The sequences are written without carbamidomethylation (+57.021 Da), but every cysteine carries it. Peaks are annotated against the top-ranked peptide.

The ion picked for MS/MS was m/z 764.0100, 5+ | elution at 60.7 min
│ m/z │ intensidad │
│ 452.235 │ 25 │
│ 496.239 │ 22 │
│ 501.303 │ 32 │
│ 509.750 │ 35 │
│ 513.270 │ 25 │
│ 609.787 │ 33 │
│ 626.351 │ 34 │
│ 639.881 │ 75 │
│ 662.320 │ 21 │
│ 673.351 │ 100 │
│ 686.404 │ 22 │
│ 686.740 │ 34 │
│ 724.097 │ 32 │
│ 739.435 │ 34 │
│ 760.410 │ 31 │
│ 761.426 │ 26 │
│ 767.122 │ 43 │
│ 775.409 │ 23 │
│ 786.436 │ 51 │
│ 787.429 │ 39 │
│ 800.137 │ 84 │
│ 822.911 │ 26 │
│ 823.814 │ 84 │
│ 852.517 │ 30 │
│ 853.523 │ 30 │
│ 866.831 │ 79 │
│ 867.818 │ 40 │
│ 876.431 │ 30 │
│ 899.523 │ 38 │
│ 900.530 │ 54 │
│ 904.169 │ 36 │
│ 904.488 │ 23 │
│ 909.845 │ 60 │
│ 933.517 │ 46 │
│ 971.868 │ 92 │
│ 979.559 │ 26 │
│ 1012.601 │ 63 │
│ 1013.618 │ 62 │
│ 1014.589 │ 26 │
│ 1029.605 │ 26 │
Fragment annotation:
  979.56 y15++
  686.40 y16+++ +V
  724.10 y17+++ +L
  767.12 y18+++ +E
  800.14 y19+++ +V
  823.81 y20+++ +A
  866.83 y21+++ +E
  909.85 y22+++ +E
  933.52 y23+++ +A
  971.87 y24+++ +D
  662.32 b6+
  775.41 b7+ +L
  452.24 b8++ +Q
  509.75 b9++ +D
  609.79 b11++ +AE
  760.41 p-H2O^5
  686.74 y16+++ 13C
Best hit: MSKTVDLQDAEEAVELVQYAYFKKVLEKEKKR
Estimated confidence: 0.90
Alternative assignments: none
PTMs: none; Molecular formula: C171H279N43O53S; Calculated monoisotopic mass: 3815.0179 Da; Backbone bonds with an ion: 12 of 31; Organism: Homo sapiens; Precursor neutral mass: 3815.014 Da; Residues whose order the peaks leave open: M1-D6, Q18-R32

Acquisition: Sample organism: Homo sapiens. Cleaved with trypsin. Fragmentation: HCD.